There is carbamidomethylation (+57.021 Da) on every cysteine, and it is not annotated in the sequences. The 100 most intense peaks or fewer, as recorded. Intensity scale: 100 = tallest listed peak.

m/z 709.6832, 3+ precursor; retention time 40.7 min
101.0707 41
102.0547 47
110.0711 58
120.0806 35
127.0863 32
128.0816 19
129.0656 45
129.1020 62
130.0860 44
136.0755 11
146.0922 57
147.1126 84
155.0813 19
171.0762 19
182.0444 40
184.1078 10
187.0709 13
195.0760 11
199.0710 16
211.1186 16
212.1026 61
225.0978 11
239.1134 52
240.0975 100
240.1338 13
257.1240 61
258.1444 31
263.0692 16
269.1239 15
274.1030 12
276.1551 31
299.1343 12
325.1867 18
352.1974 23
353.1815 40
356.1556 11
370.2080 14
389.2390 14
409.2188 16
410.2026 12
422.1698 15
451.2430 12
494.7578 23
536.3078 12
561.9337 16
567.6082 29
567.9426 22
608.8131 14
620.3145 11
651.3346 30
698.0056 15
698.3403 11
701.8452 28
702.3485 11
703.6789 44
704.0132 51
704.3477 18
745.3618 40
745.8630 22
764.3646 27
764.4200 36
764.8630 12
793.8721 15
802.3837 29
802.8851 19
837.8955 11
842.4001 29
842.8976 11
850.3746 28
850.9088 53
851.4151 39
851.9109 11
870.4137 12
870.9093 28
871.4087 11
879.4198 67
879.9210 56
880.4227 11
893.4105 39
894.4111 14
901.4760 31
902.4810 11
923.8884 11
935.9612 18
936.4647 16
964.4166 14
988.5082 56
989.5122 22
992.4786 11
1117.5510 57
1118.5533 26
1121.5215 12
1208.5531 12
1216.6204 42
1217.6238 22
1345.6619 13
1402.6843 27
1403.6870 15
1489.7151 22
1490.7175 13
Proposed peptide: QQLGPNSGEVESHLS[Formyl]FLEK
Conf.: probable, 90%
Lower-ranked matches: nothing close
Formula: C92H143N25O33
Species: Mus musculus
Neutral mass: 2126.028 Da
Fragment ions: 101.0707 is a1 | 102.0547 is immonium E | 110.0711 is immonium H | 120.0806 is immonium F | 127.0863 is GP-CO internal | 129.1020 is y1-H2O | 130.0860 is y1-NH3 | 147.1126 is y1 | 155.0813 is GP internal | 184.1078 is PN-CO internal | 187.0709 is GE internal | 212.1026 is PN internal | 225.0978 is SH internal | 239.1134 is b2-H2O | 240.0975 is b2-NH3 | 257.1240 is b2 | 258.1444 is y2-H2O | 269.1239 is GPN internal | 274.1030 is SGE internal | 276.1551 is y2 | 299.1343 is PNS internal | 352.1974 is b3-H2O | 353.1815 is b3-NH3 | 356.1556 is GPNS internal | 370.2080 is b3 | 389.2390 is y3 | 409.2188 is b4-H2O | 410.2026 is b4-NH3 | 451.2430 is y7²⁺ | 494.7578 is y8²⁺ | 536.3078 is y4 | 608.8131 is y10²⁺ | 620.3145 is b6-H2O | 651.3346 is y5 | 701.8452 is y12²⁺ | 702.3485 is y12²⁺ iso1 | 703.6789 is precursor-H2O³⁺ | 704.0132 is precursor-H2O³⁺ iso1 | 704.3477 is precursor-H2O³⁺ iso2 | 745.3618 is y13²⁺ | 745.8630 is y13²⁺ iso1 | 764.3646 is b8-H2O | 764.4200 is y6 | 793.8721 is y14-NH3²⁺ | 802.3837 is y14²⁺ | 802.8851 is y14²⁺ iso1 | 842.4001 is y15-NH3²⁺ | 842.8976 is y15-NH3²⁺ iso1 | 850.9088 is y15²⁺ | 851.4151 is y15²⁺ iso1 | 851.9109 is y15²⁺ iso2 | 870.4137 is y16-H2O²⁺ | 870.9093 is y16-NH3²⁺ | 871.4087 is y16-NH3²⁺ iso1 | 879.4198 is y16²⁺ | 879.9210 is y16²⁺ iso1 | 880.4227 is y16²⁺ iso2 | 893.4105 is b9-H2O | 894.4111 is b9-H2O iso1 | 901.4760 is y7 | 902.4810 is y7 iso1 | 935.9612 is y17²⁺ | 936.4647 is y17²⁺ iso1 | 988.5082 is y8 | 989.5122 is y8 iso1 | 992.4786 is b10-H2O | 1117.5510 is y9 | 1118.5533 is y9 iso1 | 1121.5215 is b11-H2O | 1208.5531 is b12-H2O | 1216.6204 is y10 | 1217.6238 is y10 iso1 | 1345.6619 is y11 | 1402.6843 is y12 | 1403.6870 is y12 iso1 | 1489.7151 is y13 | 1490.7175 is y13 iso1

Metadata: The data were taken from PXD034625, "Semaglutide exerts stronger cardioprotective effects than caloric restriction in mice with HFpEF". The sample was taken from Mus musculus. Experimental condition: material: blood plasma. Enzyme: trypsin. Precursor fragmentation: HCD.